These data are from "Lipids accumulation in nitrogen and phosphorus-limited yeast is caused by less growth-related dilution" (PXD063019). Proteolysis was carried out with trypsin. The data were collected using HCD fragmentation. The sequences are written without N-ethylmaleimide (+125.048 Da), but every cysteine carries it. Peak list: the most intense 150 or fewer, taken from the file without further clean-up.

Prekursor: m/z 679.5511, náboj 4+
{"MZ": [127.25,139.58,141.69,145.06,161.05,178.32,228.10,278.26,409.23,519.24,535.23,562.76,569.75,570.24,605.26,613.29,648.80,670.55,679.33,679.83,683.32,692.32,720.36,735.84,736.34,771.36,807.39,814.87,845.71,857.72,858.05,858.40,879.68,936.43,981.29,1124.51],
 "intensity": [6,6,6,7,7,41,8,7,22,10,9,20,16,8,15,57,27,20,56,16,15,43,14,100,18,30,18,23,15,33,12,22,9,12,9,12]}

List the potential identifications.
  GSDSSAHSIGTSSASSATSTESSSHPHR | confident

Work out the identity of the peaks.
735.84: y14++
613.29: y11++
692.32: y13++
857.72: y26+++
771.36: y15++
648.80: y12++
814.87: y16++
409.23: y3
562.76: y10++
736.34: y14++ 13C
807.39: y7
683.32: y13-H2O++
720.36: y6
1124.51: y10
858.05: y26+++ 13C
936.43: y8
519.24: y9++
535.23: b12-H2O++
145.06: b2

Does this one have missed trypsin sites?
None were missed.

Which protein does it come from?
Uncharacterized protein (FGENESH: predicted gene_10.29, A0A0K3CQ80, Rhodotorula toruloides), residues 409 to 436.